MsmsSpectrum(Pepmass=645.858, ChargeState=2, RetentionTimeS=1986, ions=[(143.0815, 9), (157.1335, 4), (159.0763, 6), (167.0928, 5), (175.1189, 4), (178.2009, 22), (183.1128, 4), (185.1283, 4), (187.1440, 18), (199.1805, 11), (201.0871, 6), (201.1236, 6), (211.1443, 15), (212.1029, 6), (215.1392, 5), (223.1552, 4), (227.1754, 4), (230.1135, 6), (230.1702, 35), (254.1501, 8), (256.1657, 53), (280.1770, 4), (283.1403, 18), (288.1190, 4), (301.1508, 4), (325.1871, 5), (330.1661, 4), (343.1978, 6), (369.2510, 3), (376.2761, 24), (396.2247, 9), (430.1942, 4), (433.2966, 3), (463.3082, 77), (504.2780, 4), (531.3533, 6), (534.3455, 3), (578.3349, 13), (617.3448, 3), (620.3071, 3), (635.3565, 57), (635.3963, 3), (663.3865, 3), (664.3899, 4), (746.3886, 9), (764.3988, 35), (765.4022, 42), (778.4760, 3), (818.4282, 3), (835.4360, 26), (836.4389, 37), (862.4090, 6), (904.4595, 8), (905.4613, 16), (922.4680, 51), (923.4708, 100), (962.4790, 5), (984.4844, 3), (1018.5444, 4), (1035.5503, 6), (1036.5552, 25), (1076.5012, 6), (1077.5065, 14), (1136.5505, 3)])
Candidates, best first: {"AAIISAEGDSK(+229.16)": "99%"}
Modified residues: a TMT 6/10/11-plex tag on K11 | Cleavages seen: 9 of 10 | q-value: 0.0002 | Source protein: Prohibitin 1 (Phb1, P67778) | Location: 209-219 | Taxon: Mus musculus | Precursor neutral mass: 1289.701 Da | Residues the ladder does not order: none
Annotation: b2 143.08, int(AI-CO) 157.13, int(SA) 159.08, int(IS-H2O) 183.11, int(AI) 185.13, int(II-CO) 199.18, int(AE) 201.09, int(IS) 201.12, int(II) 227.18, cleaved tag 230.17, b3 256.17, int(SAE) 288.12, b4 369.25, y1 376.28, y2 463.31, y3 578.33, y4-H2O 617.34, y4 635.36, y5-H2O 746.39, y5 764.40, y6 835.44, y7-H2O 904.46, y7 922.47, y8 1035.55

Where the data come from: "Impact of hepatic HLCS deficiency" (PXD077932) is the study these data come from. Taxon: Mus musculus. Enzyme used for proteolysis: trypsin. Fragment spectra were generated by HCD and measured on Orbitrap Fusion Lumos.